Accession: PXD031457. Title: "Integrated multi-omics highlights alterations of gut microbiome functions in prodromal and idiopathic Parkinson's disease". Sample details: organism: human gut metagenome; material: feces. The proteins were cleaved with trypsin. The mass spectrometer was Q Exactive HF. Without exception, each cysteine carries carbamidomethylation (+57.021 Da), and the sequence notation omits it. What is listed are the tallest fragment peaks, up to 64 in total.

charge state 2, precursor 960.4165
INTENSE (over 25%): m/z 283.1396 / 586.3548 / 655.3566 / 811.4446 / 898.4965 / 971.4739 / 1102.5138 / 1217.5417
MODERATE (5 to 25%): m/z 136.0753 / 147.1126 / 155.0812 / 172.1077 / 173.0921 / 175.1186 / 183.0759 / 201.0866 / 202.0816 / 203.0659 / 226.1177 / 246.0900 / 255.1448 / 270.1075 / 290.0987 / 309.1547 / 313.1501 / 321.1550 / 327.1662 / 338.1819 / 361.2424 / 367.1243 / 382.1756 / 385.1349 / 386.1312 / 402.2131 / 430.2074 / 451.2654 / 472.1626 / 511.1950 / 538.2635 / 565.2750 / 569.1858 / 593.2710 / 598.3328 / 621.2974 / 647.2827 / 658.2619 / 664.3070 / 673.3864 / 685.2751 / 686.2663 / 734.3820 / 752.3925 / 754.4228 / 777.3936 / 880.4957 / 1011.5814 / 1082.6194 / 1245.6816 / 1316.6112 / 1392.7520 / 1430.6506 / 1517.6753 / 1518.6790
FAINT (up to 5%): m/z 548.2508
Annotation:
| m/z | ion |
|---|---|
| 136.0753 | immonium Y |
| 173.0921 | a2 |
| 175.1186 | y1 |
| 183.0759 | b2-H2O |
| 201.0866 | b2 |
| 270.1075 | b3-H2O |
| 290.0987 | internal SDS |
| 321.1550 | y2-NH3 |
| 338.1819 | y2 |
| 385.1349 | b4-H2O |
| 451.2654 | y3 |
| 472.1626 | b5-H2O |
| 598.3328 | y4 |
| 655.3566 | y5 |
| 685.2751 | b7-H2O |
| 686.2663 | b7-NH3 |
| 754.4228 | y6 |
| 811.4446 | y7 |
| 971.4739 | y8 |
| 1102.5138 | y9 |
| 1217.5417 | y10 |
| 1316.6112 | y11 |
| 1430.6506 | y12 |
| 1517.6753 | y13 |
| 1518.6790 | y13 M+1 |
Peptide: EASDSNVDMCGVGFLYR, probability 99%
Chemical formula: C80H122N22O29S2; Calculated monoisotopic mass: 1918.8189 Da; Matched intensity: 40%; Bond coverage: 14 of 16; Neutral mass: 1918.818 Da; Residues the ladder does not order: E1-A2, S3-D4
Apparently also in the isolation window: MNPGQFYALPQSPQTLK/2 at m/z 960.49, with y1 147.1126, b2 246.0900, y3 361.2424, y5 586.3548, y6 673.3864, y8 898.4965, y9 1011.5814, y10 1082.6194, y11 1245.6816, y12 1392.7520